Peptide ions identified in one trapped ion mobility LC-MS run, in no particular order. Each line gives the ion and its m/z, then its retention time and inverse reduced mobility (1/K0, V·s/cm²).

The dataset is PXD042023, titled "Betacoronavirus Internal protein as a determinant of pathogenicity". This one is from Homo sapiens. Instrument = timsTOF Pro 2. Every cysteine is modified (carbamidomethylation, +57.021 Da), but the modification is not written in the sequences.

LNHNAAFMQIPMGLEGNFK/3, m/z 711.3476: 43.9 min, 1/K0 0.891
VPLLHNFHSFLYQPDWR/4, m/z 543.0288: 43.0 min, 1/K0 0.876
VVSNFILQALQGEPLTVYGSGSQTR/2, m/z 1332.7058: 53.2 min, 1/K0 1.369
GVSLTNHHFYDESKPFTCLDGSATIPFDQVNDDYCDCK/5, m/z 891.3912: 42.6 min, 1/K0 1.085
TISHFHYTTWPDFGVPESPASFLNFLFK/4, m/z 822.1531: 55.8 min, 1/K0 0.926
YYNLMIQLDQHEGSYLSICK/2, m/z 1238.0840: 45.2 min, 1/K0 1.396
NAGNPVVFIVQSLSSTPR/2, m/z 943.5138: 53.1 min, 1/K0 1.197
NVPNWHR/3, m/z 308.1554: 12.7 min, 1/K0 0.661
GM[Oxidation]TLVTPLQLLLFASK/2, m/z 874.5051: 56.7 min, 1/K0 1.114
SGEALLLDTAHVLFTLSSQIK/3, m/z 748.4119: 56.7 min, 1/K0 1.015
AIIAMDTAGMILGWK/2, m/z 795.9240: 51.7 min, 1/K0 1.119
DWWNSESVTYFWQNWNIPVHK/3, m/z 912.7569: 54.3 min, 1/K0 0.978
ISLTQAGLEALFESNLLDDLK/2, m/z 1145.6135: 57.6 min, 1/K0 1.293
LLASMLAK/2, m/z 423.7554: 29.8 min, 1/K0 0.786
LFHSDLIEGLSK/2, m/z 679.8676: 36.7 min, 1/K0 0.981
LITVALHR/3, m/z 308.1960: 23.4 min, 1/K0 0.689
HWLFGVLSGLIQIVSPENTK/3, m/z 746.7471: 58.0 min, 1/K0 1.012
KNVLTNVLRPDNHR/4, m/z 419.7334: 18.2 min, 1/K0 0.735
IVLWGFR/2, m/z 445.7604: 42.7 min, 1/K0 0.778
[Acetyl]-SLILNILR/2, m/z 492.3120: 57.6 min, 1/K0 0.847
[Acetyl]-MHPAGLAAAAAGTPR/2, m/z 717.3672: 31.2 min, 1/K0 1.008
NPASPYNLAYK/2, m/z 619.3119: 26.7 min, 1/K0 0.936
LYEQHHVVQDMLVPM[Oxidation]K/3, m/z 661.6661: 27.3 min, 1/K0 0.891